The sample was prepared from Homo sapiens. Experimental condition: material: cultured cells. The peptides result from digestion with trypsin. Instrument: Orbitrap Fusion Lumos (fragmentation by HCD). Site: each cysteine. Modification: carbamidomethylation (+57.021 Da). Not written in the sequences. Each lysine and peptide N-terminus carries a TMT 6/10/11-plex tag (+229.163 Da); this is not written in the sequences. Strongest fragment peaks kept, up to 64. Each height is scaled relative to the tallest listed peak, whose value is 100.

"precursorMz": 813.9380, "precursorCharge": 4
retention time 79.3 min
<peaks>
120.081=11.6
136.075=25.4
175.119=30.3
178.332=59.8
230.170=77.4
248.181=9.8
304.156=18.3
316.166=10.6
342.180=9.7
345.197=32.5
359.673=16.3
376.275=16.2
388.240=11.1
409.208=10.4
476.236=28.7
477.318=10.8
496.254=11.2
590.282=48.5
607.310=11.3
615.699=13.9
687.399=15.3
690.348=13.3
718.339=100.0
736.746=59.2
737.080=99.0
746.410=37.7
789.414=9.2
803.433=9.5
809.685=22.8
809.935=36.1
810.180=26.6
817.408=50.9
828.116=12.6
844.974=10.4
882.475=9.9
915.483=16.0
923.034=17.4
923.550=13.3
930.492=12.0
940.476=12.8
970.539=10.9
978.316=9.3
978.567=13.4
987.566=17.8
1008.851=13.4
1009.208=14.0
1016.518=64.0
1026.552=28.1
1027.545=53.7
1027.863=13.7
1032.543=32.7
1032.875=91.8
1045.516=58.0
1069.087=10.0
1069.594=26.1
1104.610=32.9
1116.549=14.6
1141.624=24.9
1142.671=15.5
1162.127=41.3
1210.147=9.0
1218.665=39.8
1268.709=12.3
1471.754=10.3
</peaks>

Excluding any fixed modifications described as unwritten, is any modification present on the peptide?
No, there is none to report.

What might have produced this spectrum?
DMNQVLDAYENKKPFYLYTGR
Assignment confidence: confident, 99%
Other candidates: n/a

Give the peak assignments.
120.081 (Imm-F), 136.075 (Imm-Y), 175.119 (y1+), 230.170 (tag ion), 316.166 (y3-NH3+), 342.180 (NQV internal), 345.197 (b1+), 476.236 (b2+), 496.254 (y4+), 590.282 (b3+), 615.699 (y11+++), 687.399 (y9++), 690.348 (a4+), 718.339 (b4+), 736.746 (y14+++), 737.080 (y14+++ isotope), 746.410 (b13+++), 789.414 (a5+), 809.685 (precursor-NH3++++), 809.935 (precursor-NH3++++ isotope), 810.180 (precursor-NH3++++ 2nd isotope), 817.408 (b5+), 923.034 (y11++), 930.492 (b6+), 940.476 (b12++), 978.567 (y12-H2O++), 987.566 (y12++), 1016.518 (y8+), 1045.516 (b7+), 1069.087 (y13++), 1104.610 (y14++), 1116.549 (b8+), 1162.127 (y15++), 1210.147 (y16-NH3++), 1218.665 (y16++)